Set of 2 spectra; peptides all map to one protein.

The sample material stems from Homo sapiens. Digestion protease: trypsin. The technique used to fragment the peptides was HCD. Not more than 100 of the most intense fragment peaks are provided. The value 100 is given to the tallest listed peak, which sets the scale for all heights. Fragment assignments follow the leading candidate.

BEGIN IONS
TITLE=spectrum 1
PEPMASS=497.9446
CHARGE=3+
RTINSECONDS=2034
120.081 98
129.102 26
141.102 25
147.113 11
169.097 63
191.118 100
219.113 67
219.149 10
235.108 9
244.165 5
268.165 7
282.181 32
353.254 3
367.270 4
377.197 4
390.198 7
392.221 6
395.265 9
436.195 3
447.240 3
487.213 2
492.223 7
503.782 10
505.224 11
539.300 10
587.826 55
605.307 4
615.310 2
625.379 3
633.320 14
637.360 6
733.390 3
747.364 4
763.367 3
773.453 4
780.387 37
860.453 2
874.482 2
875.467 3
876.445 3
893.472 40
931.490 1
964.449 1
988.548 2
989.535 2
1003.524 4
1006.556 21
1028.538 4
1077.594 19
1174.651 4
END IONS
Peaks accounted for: imm F 120.081 | y1-H2O 129.102 | int(PA-CO) 141.102 | y1 147.113 | int(PA) 169.097 | a2 191.118 | b2 219.113 | int(VPA) 268.165 | int(PAI) 282.181 | y3 390.198 | y10^3 392.221 | int(PAIL) 395.265 | y7^2 447.240 | y4-H2O 487.213 | y8^2 503.782 | y4 505.224 | y9^2 539.300 | y10^2 587.826 | y5-H2O 615.310 | y5 633.320 | y11^2 637.360 | y6-NH3 763.367 | y6 780.387 | y7-H2O 875.467 | y7-NH3 876.445 | y7 893.472 | y8-H2O 988.548 | y8-NH3 989.535 | y8 1006.556 | y9 1077.594 | y10 1174.651
Peptide matches:
- AFVPAILFKDNEK | secure

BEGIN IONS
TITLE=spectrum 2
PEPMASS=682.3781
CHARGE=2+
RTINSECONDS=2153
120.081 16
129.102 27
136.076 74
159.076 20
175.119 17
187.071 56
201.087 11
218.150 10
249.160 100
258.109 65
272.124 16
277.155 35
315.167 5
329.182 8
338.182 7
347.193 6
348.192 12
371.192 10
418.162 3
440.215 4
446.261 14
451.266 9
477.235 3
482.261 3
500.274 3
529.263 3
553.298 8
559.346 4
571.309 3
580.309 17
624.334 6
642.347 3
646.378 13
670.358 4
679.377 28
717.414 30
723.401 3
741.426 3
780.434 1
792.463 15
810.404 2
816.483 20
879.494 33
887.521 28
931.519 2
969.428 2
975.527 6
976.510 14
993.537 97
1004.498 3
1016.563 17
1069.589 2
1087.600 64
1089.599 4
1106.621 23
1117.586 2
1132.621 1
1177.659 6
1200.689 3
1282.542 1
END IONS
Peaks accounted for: y1-H2O 129.102 | imm Y 136.076 | int(AS) 159.076 | int(AE) 201.087 | y2 218.150 | a2 249.160 | int(AEA) 272.124 | b2 277.155 | y3-H2O 329.182 | y3 347.193 | b3 348.192 | int(AEAV) 371.192 | y4 446.261 | b4 477.235 | y10-NH3^2 500.274 | y5 559.346 | y6 646.378 | y7 717.414 | y8 816.483 | y9 887.521 | y10 1016.563 | y11-H2O 1069.589 | y11 1087.600 | y12 1200.689
Peptide matches:
- YIAEAVASIVEAK | secure

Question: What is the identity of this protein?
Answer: Regulator of nonsense transcripts 2 (UPF2, Q9HAU5).

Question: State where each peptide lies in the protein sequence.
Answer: YIAEAVASIVEAK (201-213), AFVPAILFKDNEK (476-488).

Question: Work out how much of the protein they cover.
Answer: Sequence coverage is 2% (26 of 1272 residues).